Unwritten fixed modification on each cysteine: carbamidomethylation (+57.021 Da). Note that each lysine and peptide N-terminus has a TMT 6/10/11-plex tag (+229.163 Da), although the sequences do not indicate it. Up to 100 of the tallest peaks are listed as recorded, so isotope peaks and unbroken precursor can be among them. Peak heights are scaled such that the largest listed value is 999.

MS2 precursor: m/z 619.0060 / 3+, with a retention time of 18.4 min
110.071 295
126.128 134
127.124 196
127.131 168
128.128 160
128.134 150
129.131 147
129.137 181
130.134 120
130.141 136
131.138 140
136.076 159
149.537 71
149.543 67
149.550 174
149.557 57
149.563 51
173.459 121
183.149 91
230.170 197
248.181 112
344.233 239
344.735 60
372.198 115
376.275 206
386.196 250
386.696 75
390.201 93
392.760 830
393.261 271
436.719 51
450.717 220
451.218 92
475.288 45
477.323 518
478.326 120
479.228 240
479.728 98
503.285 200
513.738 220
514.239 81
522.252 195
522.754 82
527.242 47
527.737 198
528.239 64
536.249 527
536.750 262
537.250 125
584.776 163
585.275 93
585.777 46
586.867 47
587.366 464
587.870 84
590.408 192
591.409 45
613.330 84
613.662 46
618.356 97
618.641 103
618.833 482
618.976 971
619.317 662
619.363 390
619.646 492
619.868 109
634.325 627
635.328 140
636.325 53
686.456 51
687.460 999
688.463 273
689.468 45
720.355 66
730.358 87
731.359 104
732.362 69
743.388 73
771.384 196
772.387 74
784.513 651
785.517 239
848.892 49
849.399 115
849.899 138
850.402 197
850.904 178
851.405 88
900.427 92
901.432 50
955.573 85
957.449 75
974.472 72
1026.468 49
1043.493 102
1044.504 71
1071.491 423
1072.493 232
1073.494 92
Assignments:
376.275 y1 +K
477.323 y2 +T
590.408 y3 +I
687.460 y4 +P
344.233 y4^2+
784.513 y5 +P
392.760 y5^2+
955.573 y7 +GN
390.201 b1 +C
503.285 b2 +I
634.325 b3 +M
771.384 b4 +H
386.196 b4^2+
900.427 b5 +E
450.717 b5^2+
957.449 b6 +G
479.228 b6^2+
1071.491 b7 +N
536.249 b7^2+
584.776 b8^2+ +P
527.242 b7-H2O^2+
527.737 b7-NH3^2+
731.359 b11-H2O^2+
475.288 a2
743.388 a4
1043.493 a7
613.330 p-NH3^3+
110.071 imm H
230.170 intact tag
126.128 reporter ion
127.124 reporter ion
127.131 reporter ion
128.128 reporter ion
128.134 reporter ion
129.131 reporter ion
129.137 reporter ion
130.134 reporter ion
130.141 reporter ion
131.138 reporter ion
344.735 y4^2+ M+1
386.696 b4^2+ M+1
393.261 y5^2+ M+1
451.218 b5^2+ M+1
478.326 y2 M+1
479.728 b6^2+ M+1
528.239 b7-NH3^2+ M+1
536.750 b7^2+ M+1
537.250 b7^2+ M+2
585.275 b8^2+ M+1
585.777 b8^2+ M+2
591.409 y3 M+1
613.662 p-NH3^3+ M+1
635.328 b3 M+1
688.463 y4 M+1
689.468 y4 M+2
772.387 b4 M+1
785.517 y5 M+1
901.432 b5 M+1
1044.504 a7 M+1
1072.493 b7 M+1
1073.494 b7 M+2
Putative peptide: CIMHEGNPPITK, 99%
Monoisotopic mass: 1853.9898 Da; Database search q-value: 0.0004; Observed mass: 1853.996 Da; Order not fixed by the main ion series: none

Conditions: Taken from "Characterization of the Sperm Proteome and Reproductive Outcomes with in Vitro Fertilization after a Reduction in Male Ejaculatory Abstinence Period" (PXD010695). The analysed material came from Homo sapiens. The sample: material: sperm from semen; clinical group: normal. Protease for the digest: trypsin. Recorded with HCD fragmentation (instrument: Orbitrap Fusion).